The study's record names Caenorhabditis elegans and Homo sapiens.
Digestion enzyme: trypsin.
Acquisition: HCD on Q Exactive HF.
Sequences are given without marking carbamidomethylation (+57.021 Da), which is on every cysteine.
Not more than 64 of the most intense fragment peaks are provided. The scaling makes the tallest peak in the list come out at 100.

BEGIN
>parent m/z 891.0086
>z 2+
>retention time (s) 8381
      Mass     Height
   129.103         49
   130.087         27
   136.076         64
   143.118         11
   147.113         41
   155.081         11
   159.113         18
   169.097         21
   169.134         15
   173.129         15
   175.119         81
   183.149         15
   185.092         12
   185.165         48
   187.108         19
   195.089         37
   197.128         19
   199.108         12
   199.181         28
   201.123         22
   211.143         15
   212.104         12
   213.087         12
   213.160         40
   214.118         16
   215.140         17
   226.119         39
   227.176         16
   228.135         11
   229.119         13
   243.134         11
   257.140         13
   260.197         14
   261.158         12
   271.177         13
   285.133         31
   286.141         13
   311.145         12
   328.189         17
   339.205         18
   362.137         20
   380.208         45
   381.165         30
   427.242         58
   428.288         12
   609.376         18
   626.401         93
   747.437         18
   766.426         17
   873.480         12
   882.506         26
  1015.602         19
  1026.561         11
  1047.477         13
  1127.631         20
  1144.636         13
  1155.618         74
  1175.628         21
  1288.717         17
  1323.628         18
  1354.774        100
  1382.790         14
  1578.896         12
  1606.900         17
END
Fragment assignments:
175.119: y(1)
626.401: y(5)
1015.602: y(8)
1144.636: y(9)
1354.774: y(11)
214.118: b(2)
427.242: b(4)
766.426: b(7)
1155.618: b(10)
1606.900: b(14)
271.177: y(2)-NH3
609.376: y(5)-NH3
747.437: y(12)-NH3++
1127.631: a(10)
1578.896: a(14)
339.205: internal PQI
Proposed peptides:
1. VNGRPLEFLEPQILR: almost certain, 99%
Formula: C81H133N23O22; Monoisotopic mass: 1779.9996 Da; Mass error: +1.7 ppm; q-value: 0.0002; From protein: Small ribosomal subunit protein uS9 (rps-16, Q22054); Location: 32-46; Stretches of unproven order: V1-N2, G3-R4, P5-L6, F8-E10, P11-L14